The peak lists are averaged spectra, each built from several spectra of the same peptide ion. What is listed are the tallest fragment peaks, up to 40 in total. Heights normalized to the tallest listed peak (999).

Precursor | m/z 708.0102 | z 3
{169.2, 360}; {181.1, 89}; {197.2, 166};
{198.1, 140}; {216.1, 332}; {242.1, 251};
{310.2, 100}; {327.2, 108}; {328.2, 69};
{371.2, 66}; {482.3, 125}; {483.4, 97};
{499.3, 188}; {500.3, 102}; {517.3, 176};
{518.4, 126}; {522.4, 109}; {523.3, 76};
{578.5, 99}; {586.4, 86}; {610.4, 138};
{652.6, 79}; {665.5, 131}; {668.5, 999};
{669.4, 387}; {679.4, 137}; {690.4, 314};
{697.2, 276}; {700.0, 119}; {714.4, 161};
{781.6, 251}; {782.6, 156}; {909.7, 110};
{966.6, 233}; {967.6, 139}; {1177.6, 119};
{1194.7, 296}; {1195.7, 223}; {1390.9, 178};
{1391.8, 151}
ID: DGSQESQPVNNGQLPHSTVK, probability 90%
Chemical formula: C87H140N28O34
Calculated monoisotopic mass: 2121.0087 Da
Matched intensity: 56%
Bonds covered: 7 of 19
Ion assignments:
* 668.5 = y6
* 669.4 = y6 iso1
* 1194.7 = y11
* 242.1 = b3-H2O
* 781.6 = y7
* 966.6 = y9
* 1195.7 = y11 iso1
* 499.3 = b5-H2O
* 1390.9 = y13
* 517.3 = b5
* 714.4 = b7-H2O
* 782.6 = y7 iso1
* 1391.8 = y13 iso1
* 967.6 = y9 iso1
* 1177.6 = y11-NH3
* 909.7 = y8
* 586.4 = b6-H2O
* 371.2 = b4-NH3

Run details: Source organism: Zea mays. Method used for fragmentation: HCD. Fragments were measured at unit resolution, so match them within 0.5 m/z.